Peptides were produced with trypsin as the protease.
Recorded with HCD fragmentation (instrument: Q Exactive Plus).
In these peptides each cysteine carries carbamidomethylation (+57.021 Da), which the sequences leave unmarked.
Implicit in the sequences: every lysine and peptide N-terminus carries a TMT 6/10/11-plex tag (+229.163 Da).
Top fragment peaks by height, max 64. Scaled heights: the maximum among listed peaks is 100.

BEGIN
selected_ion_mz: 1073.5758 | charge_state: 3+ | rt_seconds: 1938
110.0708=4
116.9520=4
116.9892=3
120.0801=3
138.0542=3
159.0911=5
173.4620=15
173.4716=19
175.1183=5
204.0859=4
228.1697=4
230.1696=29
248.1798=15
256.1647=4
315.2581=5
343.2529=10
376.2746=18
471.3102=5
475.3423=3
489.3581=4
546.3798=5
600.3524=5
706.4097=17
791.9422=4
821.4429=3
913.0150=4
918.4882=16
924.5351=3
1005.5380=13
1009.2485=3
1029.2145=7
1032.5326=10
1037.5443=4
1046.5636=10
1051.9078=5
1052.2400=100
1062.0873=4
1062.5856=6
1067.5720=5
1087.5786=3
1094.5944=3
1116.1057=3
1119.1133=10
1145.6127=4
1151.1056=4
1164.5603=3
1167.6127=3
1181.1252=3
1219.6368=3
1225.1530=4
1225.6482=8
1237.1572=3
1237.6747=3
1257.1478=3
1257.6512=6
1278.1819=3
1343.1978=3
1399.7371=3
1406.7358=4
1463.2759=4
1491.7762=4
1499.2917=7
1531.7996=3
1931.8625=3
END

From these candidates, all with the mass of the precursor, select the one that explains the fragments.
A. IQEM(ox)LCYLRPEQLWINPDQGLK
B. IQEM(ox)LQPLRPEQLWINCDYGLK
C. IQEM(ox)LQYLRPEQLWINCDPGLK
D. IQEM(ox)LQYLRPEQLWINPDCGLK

The answer is IQEM(ox)LQYLRPEQLWINPDCGLK, option D. Matched fragment ions of the b and y series: 6 for A, 8 for B, 12 for C and 14 for D.

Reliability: 99%
Fragment ions:
376.2746: y1
489.3581: y2
546.3798: y3
706.4097: y4
821.4429: y5
918.4882: y6
1032.5326: y7
1145.6127: y8
343.2529: b1
471.3102: b2
600.3524: b3
1037.5443: b14(2+)
1151.1056: b16(2+)
1257.1478: b18(2+)
924.5351: b6-CH4SO
315.2581: a1
1052.2400: precursor-CH4SO(3+)
1067.5720: precursor-H2O(3+)
159.0911: imm. W
230.1696: intact tag
1257.6512: b18(2+)+i